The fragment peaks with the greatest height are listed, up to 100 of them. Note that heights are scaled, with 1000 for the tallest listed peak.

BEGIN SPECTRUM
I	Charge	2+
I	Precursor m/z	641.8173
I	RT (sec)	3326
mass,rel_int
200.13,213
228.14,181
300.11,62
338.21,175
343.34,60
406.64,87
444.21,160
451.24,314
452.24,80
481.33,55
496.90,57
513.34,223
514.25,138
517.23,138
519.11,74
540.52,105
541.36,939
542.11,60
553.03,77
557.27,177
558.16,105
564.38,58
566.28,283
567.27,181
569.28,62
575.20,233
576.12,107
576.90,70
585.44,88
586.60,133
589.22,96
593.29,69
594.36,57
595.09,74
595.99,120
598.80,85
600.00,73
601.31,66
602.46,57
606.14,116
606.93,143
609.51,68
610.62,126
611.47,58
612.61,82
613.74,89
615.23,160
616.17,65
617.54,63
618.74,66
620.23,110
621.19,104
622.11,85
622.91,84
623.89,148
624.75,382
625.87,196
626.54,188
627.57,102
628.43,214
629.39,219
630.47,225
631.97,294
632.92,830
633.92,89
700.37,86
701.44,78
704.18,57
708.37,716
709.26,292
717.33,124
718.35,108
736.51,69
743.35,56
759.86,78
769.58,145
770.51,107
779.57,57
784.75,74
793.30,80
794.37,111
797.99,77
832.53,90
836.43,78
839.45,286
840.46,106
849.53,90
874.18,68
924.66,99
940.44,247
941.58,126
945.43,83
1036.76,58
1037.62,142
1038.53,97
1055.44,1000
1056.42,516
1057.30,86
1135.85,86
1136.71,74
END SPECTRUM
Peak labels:
200.13 a2
228.14 b2
338.21 y2
444.21 b4
451.24 y3
452.24 y3 13C
557.27 b5-H2O
566.28 y4
575.20 b5
576.12 b5 13C
632.92 precursor-H2O²⁺
700.37 b7-NH3
708.37 y6
709.26 y6 13C
717.33 b7
839.45 y7
840.46 y7 13C
940.44 y8
941.58 y8 13C
945.43 b9
1055.44 y9
1056.42 y9 13C
Top hit: NIDTMAADIYR
ID confidence: very strong
Precursor mass error: +13.8 ppm | Share of listed intensity explained: 41% | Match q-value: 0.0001 | Precursor neutral mass: 1281.620 Da | Order taken from the database: N1-I2, Y10-R11

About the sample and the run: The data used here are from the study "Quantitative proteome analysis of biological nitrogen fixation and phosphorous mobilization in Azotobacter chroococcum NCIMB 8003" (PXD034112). Label-free quantitative proteomics of the free-living diazotroph Azotobacter chroococcum grown under nitrogen-fixing (diazotrophic) and/or phosphorus-mobilizing conditions. Cells were sampled at matched growth and consumption rates to compare proteome changes between conditions. The dataset was later reanalysed to test how statistical methods affect functional enrichment. Sample details: organism: Azotobacter chroococcum; strain: NCIMB 8003; material: cells. Peptides were produced with trypsin as the protease. The instrument in this experiment was Orbitrap Fusion; ions were fragmented by CID. Fragment masses are of low resolution, good to about 0.5 m/z.